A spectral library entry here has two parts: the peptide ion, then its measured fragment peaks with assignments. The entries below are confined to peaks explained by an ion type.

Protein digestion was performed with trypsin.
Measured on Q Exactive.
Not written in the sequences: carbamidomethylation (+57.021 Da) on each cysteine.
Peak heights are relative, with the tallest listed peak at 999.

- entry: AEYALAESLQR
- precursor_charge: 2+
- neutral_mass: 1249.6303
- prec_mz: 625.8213
mass  Intensity  label
102.055  150  E immonium
136.076  999  Y immonium
157.133  106  AL-CO internal
173.092  226  a2+
175.118  446  y1+
185.128  151  AL internal
201.087  457  b2+
201.123  159  SL internal
235.108  163  YA internal
364.150  505  b3+
503.292  191  y4+
632.336  223  y5+
703.375  704  y6+
816.451  439  y7+
887.495  339  y8+
$$$$
Chance of being right: 0.99